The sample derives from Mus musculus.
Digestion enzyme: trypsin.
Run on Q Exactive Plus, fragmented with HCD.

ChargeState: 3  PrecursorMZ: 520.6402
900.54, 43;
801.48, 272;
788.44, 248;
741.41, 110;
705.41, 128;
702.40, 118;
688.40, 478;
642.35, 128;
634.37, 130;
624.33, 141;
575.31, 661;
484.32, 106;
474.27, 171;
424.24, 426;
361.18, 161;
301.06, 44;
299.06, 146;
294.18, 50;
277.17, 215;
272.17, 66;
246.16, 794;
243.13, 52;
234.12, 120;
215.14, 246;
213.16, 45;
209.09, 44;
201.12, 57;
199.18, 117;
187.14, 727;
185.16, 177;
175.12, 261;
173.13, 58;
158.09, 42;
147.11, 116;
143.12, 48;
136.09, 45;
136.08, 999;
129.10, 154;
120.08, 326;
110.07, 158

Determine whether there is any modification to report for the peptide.
None.

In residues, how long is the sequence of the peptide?
15 residues in total.

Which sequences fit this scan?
{"TLTSGSLVLLTLDAR": "99%"}

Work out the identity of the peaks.
mz,ion
158.09,y1-NH3
173.13,int(SL-CO)
175.12,y1
185.16,int(LV-CO)
187.14,a2
201.12,int(SL)
213.16,int(LV)
215.14,b2
246.16,y2
361.18,y3
474.27,y4
575.31,y5
642.35,b7-H2O
688.40,y6
741.41,b8-H2O
801.48,y7
900.54,y8

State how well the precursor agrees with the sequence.
The expected m/z is 520.6383, making the error +3.7 ppm.